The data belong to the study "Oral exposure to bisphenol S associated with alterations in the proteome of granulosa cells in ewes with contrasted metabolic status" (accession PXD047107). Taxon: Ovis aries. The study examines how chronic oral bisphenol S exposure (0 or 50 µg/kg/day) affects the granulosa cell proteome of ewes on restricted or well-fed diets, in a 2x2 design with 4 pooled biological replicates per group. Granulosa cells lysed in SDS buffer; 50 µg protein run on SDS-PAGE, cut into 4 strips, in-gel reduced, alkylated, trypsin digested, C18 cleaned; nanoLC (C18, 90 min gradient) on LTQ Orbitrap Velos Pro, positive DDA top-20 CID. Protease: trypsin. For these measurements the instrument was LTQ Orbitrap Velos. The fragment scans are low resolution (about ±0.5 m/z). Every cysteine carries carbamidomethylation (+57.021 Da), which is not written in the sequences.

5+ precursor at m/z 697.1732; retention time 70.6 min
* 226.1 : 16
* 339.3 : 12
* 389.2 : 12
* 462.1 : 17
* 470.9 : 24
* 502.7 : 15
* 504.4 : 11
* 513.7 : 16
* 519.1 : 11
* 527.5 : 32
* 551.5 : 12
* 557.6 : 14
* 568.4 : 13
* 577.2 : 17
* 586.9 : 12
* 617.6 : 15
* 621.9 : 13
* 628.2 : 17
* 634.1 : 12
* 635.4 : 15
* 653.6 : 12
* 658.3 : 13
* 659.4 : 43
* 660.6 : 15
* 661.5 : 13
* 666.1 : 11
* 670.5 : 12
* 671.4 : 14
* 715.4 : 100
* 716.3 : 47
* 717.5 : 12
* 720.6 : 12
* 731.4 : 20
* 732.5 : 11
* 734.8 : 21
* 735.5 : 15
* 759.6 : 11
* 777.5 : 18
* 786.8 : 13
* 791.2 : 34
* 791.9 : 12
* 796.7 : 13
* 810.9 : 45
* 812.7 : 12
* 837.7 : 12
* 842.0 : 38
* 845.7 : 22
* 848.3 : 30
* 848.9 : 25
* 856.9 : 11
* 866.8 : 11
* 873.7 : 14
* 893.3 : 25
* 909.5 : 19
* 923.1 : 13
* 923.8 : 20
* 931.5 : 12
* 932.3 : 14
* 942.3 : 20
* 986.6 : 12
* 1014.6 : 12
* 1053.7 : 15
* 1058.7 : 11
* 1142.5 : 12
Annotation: {"659.4": "y6", "873.7": "y8", "986.6": "y9", "893.3": "y16++", "1058.7": "y19++", "715.4": "b6", "470.9": "b8++", "1053.7": "b9", "527.5": "b9++", "660.6": "y6 13C", "716.3": "b6 13C"}
First choice: KKTDELPQLVTLPHPNLHGPEILDVPSTVQK + a calcium ion in place of two protons (+37.947 Da) (site open)
Posterior probability: 40%